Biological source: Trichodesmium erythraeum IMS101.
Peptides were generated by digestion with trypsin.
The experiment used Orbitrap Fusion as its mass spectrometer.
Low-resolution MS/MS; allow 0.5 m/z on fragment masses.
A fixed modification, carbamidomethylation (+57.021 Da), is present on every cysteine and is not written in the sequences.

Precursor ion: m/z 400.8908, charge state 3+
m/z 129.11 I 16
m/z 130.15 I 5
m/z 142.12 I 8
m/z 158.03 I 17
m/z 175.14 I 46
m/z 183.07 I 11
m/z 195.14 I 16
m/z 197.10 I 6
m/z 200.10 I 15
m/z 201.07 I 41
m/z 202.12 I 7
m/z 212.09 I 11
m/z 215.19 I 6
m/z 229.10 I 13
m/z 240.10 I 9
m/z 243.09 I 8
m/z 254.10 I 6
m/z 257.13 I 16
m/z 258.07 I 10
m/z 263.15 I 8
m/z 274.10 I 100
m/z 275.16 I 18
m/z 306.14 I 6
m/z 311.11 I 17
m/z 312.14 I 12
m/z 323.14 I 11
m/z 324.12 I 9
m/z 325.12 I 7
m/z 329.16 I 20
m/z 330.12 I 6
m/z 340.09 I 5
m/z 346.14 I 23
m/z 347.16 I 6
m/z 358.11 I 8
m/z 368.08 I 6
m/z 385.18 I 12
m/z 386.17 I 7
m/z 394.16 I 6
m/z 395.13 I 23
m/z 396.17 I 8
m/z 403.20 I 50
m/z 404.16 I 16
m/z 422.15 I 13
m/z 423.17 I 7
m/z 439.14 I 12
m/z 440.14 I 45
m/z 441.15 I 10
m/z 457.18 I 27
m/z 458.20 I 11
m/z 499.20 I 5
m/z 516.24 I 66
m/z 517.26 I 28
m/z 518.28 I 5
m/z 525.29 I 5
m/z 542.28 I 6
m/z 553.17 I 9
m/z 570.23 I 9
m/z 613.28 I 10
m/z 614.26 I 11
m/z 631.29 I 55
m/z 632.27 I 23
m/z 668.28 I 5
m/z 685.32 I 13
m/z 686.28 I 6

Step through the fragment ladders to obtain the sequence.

With a charge of 3+, the precursor at m/z 400.8908 amounts to 1199.651 Da as a neutral molecule.

Starting from water plus a proton (19.018), the y series reads from the C-terminus:
y1 175.14: +156.12 = R
y2 274.10: +98.96 = V
y3 403.20: +129.10 = E
y4 516.24: +113.04 = L/I
y5 631.29: +115.05 = D
Step from the last y ion to MH+: 569.37 = an unresolved gap

Stepping through the b ions from the N-terminus, beginning from a proton (1.007):
b2 200.10: +199.09 = perhaps A + K/Q (order unknown)
b3 329.16: +129.06 = E
b4 457.18: +128.02 = K/Q
b5 570.23: +113.05 = L/I
b6 685.32: +115.09 = D

What the steps support is [199.09]E(K/Q)LDLEVR; they leave the rest open. Each L may be isoleucine.

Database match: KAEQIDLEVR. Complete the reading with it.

199.09 Da is KA, whose residues add up to 199.132.
The peptide's calculated mass is 1199.651 Da.

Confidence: secure
Identified fragments: y1-NH3+ 158.03; y1+ 175.14; b2-NH3+ 183.07; b2+ 200.10; b4++ 229.10; y2-NH3+ 257.13; y2+ 274.10; b3-H2O+ 311.11; b3+ 329.16; y3-H2O+ 385.18; precursor-H2O+++ 395.13; y3+ 403.20; y3+ M+1 404.16; b4-NH3+ 440.14; b4-NH3+ M+1 441.15; b4+ 457.18; b4+ M+1 458.20; y4-NH3+ 499.20; y4+ 516.24; y4+ M+1 517.26; b5+ 570.23; y5-NH3+ 614.26; y5+ 631.29; y5+ M+1 632.27; b6-NH3+ 668.28; b6+ 685.32; b6+ M+1 686.28